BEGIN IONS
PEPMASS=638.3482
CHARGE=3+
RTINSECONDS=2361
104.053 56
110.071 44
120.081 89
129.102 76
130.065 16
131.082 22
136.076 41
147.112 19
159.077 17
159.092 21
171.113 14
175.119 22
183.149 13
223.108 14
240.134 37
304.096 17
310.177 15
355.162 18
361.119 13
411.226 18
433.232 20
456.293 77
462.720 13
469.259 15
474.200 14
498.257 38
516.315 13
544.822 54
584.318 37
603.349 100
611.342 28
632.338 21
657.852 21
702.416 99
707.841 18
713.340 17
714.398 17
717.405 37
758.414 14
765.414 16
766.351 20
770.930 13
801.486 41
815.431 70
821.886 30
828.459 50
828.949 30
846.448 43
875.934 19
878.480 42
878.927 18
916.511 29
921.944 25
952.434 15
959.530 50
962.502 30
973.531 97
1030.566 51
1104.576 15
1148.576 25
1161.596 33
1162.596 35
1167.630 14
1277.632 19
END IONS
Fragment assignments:
ion	m/z
y(1) +R	175.12
y(4) +PAI	456.29
y(6) +NF	717.41
y(7) +E	846.45
y(8) +L	959.53
y(9) +A	1030.57
y(10) +H	1167.63
y(10)++	584.32
y(11)++ +F	657.85
y(12)++ +L	714.40
y(13)++ +I	770.93
y(14)++ +D	828.46
b(2)-H2O	240.13
b(3)-H2O	355.16
b(7)-H2O++	433.23
prec-H2O+++	632.34
LFHA internal	469.26
imm(H)	110.07
imm(F)	120.08
Call: EKDILFHALENFPAIR (confident)
Matched intensity: 33%
Backbone bonds with an ion: 11 of 15
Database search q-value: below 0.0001
Species: Cellulophaga lytica
Probably mixed in: ASINNHEWFGFLSTYK (3+), giving y(1) 147.11, b(2) 159.08, y(2) 310.18, y(3) 411.23, y(4) 498.26, y(5) 611.34, y(6) 758.41, b(7) 766.35, y(7) 815.43, b(8) 952.43, y(8) 962.50, y(9) 1148.58

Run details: Species in the dataset: Cellulophaga lytica and Pseudosulfitobacter pseudonitzschiae. Conditions of this sample: material: cells from agar colonies; medium: RMAR agar (1.2% agar). Enzymatic digestion was performed using trypsin. The measurements used Orbitrap Exploris 480 as the mass spectrometer and HCD for fragmentation.